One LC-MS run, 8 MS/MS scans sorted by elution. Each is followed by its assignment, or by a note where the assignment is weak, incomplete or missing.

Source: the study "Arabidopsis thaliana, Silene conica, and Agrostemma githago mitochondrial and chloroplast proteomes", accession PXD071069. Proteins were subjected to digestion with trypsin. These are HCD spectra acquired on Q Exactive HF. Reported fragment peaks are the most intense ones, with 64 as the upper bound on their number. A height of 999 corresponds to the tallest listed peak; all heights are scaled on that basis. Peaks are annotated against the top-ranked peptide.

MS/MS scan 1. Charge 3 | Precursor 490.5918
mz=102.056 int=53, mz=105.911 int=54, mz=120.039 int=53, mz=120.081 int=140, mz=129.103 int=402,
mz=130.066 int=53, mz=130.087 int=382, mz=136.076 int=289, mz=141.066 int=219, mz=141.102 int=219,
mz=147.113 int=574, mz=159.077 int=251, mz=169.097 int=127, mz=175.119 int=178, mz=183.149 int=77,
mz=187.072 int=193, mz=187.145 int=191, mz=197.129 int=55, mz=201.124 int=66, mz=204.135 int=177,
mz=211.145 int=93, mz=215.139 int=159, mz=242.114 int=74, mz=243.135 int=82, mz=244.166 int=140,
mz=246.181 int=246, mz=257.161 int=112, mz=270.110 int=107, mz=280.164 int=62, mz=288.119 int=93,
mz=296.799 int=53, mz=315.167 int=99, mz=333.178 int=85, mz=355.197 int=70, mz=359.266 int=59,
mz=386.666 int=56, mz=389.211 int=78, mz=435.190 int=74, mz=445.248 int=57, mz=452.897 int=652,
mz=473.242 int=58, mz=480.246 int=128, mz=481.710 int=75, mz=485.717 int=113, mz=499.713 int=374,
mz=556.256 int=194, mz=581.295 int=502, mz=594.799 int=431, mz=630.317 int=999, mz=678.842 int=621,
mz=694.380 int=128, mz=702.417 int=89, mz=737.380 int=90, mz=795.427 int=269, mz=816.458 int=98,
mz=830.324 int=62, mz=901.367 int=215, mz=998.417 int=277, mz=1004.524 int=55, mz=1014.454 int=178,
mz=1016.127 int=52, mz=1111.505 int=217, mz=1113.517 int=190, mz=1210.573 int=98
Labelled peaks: 147.11 -> y1 | 246.18 -> y2 | 359.27 -> y3 | 998.42 -> b9 | 1111.51 -> b10 | 129.10 -> y1-H2O | 130.09 -> y1-NH3 | 120.08 -> immonium F
Match: GC[+57.0215]FFGIANMILVK (prob. 0.90)
Formula: C68H108N16O16S2; Theoretical neutral mass: 1468.7571 Da
Looks chimeric with: GETITFEGK (2+, m/z 491.25): 187.07 -> b2 | 204.14 -> y2 | 288.12 -> b3 | 333.18 -> y3 | 480.25 -> y4 | 581.30 -> y5 | 694.38 -> y6 | 795.43 -> y7

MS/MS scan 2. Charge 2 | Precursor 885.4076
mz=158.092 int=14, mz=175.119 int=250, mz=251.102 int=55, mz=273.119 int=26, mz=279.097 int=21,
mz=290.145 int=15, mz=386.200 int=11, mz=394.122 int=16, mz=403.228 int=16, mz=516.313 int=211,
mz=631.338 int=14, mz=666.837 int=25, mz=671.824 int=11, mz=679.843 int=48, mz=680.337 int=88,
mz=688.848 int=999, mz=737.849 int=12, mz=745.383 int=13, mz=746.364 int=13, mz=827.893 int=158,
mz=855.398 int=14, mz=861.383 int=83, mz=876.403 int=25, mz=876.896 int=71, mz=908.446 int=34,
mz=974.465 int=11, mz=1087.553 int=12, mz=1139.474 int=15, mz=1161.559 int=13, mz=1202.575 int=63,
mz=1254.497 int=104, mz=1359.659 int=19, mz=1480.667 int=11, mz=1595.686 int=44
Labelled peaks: 175.12 -> y1 | 290.15 -> y2 | 403.23 -> y3 | 516.31 -> y4 | 631.34 -> y5 | 745.38 -> y6 | 908.45 -> y7 | 688.85 -> y11++ | 746.36 -> y12++ | 827.89 -> y13++ | 279.10 -> b2 | 394.12 -> b3 | 1139.47 -> b9 | 1254.50 -> b10 | 1480.67 -> b12 | 1595.69 -> b13 | 158.09 -> y1-NH3 | 273.12 -> y2-NH3 | 386.20 -> y3-NH3 | 1161.56 -> y9-NH3 | 1359.66 -> y11-NH3 | 679.84 -> y11-H2O++ | 680.34 -> y11-NH3++ | 737.85 -> y12-NH3++ | 251.10 -> a2 | 876.40 -> p-H2O++ | 876.90 -> p-NH3++
Match: DYDPTNRYNDLLDR (prob. 0.99)
Formula: C75H112N22O28; Theoretical neutral mass: 1768.8016 Da

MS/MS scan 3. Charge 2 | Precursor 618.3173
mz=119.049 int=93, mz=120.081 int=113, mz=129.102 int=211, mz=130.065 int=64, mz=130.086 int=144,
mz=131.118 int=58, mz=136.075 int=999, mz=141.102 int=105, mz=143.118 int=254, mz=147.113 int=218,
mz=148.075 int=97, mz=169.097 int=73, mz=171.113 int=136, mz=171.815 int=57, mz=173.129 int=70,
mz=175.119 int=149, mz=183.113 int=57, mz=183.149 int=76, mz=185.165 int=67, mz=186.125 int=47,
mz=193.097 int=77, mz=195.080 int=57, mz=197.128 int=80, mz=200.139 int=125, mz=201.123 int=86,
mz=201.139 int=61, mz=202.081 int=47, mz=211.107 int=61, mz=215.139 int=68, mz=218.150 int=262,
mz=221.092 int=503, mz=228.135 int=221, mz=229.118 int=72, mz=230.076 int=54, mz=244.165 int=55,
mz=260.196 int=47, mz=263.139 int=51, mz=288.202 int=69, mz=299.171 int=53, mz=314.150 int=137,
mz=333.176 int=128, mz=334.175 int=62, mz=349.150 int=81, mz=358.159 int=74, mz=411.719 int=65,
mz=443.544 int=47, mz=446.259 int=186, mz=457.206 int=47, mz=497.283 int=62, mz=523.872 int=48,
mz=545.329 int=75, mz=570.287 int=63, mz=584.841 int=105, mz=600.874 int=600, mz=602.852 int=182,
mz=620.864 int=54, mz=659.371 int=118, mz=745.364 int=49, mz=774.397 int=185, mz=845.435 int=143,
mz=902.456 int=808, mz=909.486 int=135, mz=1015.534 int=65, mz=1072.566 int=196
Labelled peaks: 147.11 -> y1 | 218.15 -> y2 | 333.18 -> y3 | 446.26 -> y4 | 545.33 -> y5 | 659.37 -> y6 | 774.40 -> y7 | 845.44 -> y8 | 902.46 -> y9 | 1015.53 -> y10 | 1072.57 -> y11 | 221.09 -> b2 | 334.18 -> b3 | 129.10 -> y1-H2O | 130.09 -> y1-NH3 | 200.14 -> y2-H2O | 201.12 -> y2-NH3 | 193.10 -> a2 | 143.12 -> internal-GL-CO | 171.11 -> internal-GL | 202.08 -> internal-DN-CO | 228.14 -> internal-GLG | 229.12 -> internal-LD | 230.08 -> internal-DN | 299.17 -> internal-GLGA | 136.08 -> immonium Y
Match: YGLGADNVLDAK (prob. 0.99)
Formula: C54H86N14O19; Theoretical neutral mass: 1234.6194 Da

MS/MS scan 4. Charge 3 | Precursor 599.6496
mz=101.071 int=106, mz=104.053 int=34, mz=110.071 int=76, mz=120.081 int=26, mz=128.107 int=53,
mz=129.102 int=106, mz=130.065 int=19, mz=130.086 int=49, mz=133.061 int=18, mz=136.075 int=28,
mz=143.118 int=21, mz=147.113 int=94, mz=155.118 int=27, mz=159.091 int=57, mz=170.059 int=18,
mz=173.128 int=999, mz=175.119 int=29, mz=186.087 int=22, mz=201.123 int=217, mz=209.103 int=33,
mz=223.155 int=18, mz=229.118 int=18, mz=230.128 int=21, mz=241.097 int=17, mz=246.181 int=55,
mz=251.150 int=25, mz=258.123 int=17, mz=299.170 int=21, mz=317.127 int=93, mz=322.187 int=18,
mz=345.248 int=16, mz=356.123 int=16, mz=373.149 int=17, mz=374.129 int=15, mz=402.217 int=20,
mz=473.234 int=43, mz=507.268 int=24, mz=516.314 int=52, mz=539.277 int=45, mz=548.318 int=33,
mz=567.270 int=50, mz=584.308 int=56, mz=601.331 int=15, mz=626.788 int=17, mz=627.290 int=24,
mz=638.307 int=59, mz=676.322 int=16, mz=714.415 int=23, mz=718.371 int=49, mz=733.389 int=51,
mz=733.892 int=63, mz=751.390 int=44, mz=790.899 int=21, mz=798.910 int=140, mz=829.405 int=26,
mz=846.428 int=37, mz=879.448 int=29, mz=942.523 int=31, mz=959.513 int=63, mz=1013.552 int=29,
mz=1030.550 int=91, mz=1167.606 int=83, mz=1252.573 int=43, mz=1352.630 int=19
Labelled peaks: 147.11 -> y1 | 246.18 -> y2 | 345.25 -> y3 | 173.13 -> y3++ | 516.31 -> y5 | 718.37 -> y7 | 846.43 -> y8 | 959.51 -> y9 | 1030.55 -> y10 | 1167.61 -> y11 | 584.31 -> y11++ | 733.39 -> y14++ | 798.91 -> y15++ | 201.12 -> b2 | 129.10 -> y1-H2O | 130.09 -> y1-NH3 | 829.41 -> y8-NH3 | 507.27 -> y10-NH3++ | 186.09 -> internal-GQ | 209.10 -> internal-HA | 223.16 -> internal-IH-CO | 251.15 -> internal-IH | 299.17 -> internal-GQI | 317.13 -> internal-MGQ | 322.19 -> internal-IHA | 374.13 -> internal-SDGN | 101.07 -> immonium Q | 104.05 -> immonium M | 110.07 -> immonium H | 733.89 -> y14++ 13C
Match: TVMGQIHAIQSDGNVVK (prob. 0.99)
Formula: C76H129N23O25S; Theoretical neutral mass: 1795.9251 Da

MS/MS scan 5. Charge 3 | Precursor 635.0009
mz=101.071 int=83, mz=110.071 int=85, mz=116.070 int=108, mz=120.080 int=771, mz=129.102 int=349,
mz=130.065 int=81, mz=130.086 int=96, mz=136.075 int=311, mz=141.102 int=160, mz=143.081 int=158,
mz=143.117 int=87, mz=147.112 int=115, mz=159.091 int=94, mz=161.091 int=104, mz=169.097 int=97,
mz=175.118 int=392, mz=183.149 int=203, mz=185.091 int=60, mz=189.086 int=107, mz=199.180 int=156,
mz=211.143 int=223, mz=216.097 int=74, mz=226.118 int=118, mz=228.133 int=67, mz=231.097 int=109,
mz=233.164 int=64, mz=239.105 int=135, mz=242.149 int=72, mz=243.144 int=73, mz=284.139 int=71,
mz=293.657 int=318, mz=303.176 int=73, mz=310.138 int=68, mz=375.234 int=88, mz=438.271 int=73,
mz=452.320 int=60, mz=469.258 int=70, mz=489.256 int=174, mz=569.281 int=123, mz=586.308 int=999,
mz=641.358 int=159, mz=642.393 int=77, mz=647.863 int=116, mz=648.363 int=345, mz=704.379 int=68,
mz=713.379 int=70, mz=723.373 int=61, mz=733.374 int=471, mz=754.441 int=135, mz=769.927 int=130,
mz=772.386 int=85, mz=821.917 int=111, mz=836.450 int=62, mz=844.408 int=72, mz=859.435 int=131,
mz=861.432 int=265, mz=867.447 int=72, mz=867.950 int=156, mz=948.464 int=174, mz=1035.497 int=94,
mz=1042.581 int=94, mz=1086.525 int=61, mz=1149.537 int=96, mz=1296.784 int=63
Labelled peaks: 175.12 -> y1 | 303.18 -> y2 | 489.26 -> y3 | 586.31 -> y4 | 293.66 -> y4++ | 733.37 -> y5 | 861.43 -> y6 | 948.46 -> y7 | 1035.50 -> y8 | 1149.54 -> y9 | 189.09 -> b2 | 641.36 -> b6 | 754.44 -> b7 | 569.28 -> y4-NH3 | 844.41 -> y6-NH3 | 469.26 -> b9-H2O++ | 161.09 -> a2 | 183.15 -> internal-PL-CO | 211.14 -> internal-PL | 216.10 -> internal-TN | 228.13 -> internal-IN | 243.14 -> internal-NK | 284.14 -> internal-PW | 438.27 -> internal-PLIN | 452.32 -> internal-KPLI | 101.07 -> immonium Q | 120.08 -> immonium F | 159.09 -> immonium W
Match: STNKPLINSSQFPWQR (prob. 0.99)
Formula: C85H131N25O25; Theoretical neutral mass: 1901.9748 Da

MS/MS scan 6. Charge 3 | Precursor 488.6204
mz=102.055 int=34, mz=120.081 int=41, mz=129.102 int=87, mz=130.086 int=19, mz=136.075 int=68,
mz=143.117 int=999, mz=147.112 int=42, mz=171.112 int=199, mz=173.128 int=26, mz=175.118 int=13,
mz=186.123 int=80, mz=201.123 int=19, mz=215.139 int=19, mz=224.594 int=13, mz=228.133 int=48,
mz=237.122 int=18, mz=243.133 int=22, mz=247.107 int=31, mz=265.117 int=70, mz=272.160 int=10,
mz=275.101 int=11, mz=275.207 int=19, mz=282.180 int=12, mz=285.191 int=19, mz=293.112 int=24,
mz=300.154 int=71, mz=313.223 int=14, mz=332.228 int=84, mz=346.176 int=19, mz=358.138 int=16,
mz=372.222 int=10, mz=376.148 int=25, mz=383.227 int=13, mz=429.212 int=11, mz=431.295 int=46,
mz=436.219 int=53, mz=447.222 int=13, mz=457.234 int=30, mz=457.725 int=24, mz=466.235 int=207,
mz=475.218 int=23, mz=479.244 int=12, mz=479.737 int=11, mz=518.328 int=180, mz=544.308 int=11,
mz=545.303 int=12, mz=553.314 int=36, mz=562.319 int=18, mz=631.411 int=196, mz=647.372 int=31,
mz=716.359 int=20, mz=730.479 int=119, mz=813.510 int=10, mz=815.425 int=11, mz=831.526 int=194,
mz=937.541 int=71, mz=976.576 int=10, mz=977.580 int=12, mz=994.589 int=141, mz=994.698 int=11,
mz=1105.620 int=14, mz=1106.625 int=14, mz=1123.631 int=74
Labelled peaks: 147.11 -> y1 | 275.21 -> y2 | 332.23 -> y3 | 431.30 -> y4 | 518.33 -> y5 | 631.41 -> y6 | 730.48 -> y7 | 831.53 -> y8 | 994.59 -> y9 | 1123.63 -> y10 | 562.32 -> y10++ | 647.37 -> y12++ | 171.11 -> b2 | 228.13 -> b3 | 129.10 -> y1-H2O | 130.09 -> y1-NH3 | 813.51 -> y8-H2O | 976.58 -> y9-H2O | 1105.62 -> y10-H2O | 553.31 -> y10-H2O++ | 716.36 -> b7-H2O | 815.43 -> b8-H2O | 143.12 -> a2 | 173.13 -> internal-TV-CO | 186.12 -> internal-GK | 201.12 -> internal-TV | 215.14 -> internal-LE-CO | 237.12 -> internal-YT-CO | 243.13 -> internal-LE | 247.11 -> internal-YT-H2O | 265.12 -> internal-YT | 275.10 -> internal-EY-H2O | 285.19 -> internal-VGK | 293.11 -> internal-EY | 300.15 -> internal-GLE | 372.22 -> internal-SVGK | 102.06 -> immonium E | 136.08 -> immonium Y | 977.58 -> y9-H2O 13C | 1106.63 -> y10-H2O 13C
Match: GLGLEYTVISVGKK (prob. 0.99)
Formula: C67H114N16O20; Theoretical neutral mass: 1462.8395 Da

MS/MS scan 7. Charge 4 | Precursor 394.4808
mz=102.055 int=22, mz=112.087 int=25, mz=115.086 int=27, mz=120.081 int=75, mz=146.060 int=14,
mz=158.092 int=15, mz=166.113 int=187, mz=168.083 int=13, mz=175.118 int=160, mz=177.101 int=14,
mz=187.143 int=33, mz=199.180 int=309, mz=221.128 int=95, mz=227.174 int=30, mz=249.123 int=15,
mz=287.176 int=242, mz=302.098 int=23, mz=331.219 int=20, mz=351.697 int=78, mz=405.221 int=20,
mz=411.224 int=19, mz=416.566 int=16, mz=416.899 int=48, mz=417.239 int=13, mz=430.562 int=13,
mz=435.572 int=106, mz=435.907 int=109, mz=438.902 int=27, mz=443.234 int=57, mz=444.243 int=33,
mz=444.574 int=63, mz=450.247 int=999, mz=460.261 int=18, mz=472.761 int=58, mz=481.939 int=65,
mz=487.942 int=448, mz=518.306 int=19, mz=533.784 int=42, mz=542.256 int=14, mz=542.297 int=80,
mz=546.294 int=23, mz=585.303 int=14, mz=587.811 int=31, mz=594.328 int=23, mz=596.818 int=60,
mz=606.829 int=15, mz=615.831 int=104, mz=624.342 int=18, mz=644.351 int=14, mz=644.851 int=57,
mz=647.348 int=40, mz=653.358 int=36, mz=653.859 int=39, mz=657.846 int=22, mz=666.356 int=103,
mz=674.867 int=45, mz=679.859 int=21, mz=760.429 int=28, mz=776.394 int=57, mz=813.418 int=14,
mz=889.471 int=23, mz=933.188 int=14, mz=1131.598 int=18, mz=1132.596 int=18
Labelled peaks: 175.12 -> y1 | 331.22 -> y2 | 166.11 -> y2++ | 460.26 -> y3 | 287.18 -> y4++ | 351.70 -> y5++ | 472.76 -> y7++ | 624.34 -> y9++ | 416.57 -> y9+++ | 674.87 -> y10++ | 450.25 -> y10+++ | 487.94 -> y11+++ | 227.17 -> b2 | 158.09 -> y1-NH3 | 443.23 -> y3-NH3 | 813.42 -> y6-H2O | 542.30 -> y8-NH3++ | 615.83 -> y9-NH3++ | 666.36 -> y10-NH3++ | 199.18 -> a2 | 221.13 -> internal-TF-CO | 249.12 -> internal-TF | 405.22 -> internal-TFR | 518.31 -> internal-ITFR | 102.06 -> immonium E | 112.09 -> immonium R-NH3 | 120.08 -> immonium F
Match: LITFRLEELERR (prob. 0.99)
Formula: C70H119N21O20; Theoretical neutral mass: 1573.8940 Da

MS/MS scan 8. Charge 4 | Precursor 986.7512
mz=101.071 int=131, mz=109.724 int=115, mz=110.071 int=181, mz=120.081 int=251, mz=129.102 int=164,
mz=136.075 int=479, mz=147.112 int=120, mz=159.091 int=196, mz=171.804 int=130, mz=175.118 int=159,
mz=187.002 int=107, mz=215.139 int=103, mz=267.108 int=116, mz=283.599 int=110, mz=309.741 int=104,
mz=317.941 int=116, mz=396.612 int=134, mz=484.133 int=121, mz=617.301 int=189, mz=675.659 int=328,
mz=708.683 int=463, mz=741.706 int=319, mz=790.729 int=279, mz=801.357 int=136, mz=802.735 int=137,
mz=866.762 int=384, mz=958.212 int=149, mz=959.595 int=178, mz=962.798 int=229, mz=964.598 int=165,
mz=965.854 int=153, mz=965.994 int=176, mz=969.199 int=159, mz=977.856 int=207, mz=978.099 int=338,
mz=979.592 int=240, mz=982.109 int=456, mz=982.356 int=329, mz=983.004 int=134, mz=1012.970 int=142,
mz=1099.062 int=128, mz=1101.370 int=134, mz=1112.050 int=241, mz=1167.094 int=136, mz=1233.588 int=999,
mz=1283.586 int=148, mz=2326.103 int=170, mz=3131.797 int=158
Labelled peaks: 147.11 -> y1 | 1233.59 -> y11 | 617.30 -> y11++ | 267.11 -> b2 | 675.66 -> b20+++ | 708.68 -> b21+++ | 1112.05 -> b22++ | 741.71 -> b22+++ | 790.73 -> b23+++ | 866.76 -> b25+++ | 129.10 -> y1-H2O | 101.07 -> immonium Q | 110.07 -> immonium H | 120.08 -> immonium F
Match: HEGSVATIGITAHAQDHLGEVVFVELPEDNTSVSKEK (prob. 0.60)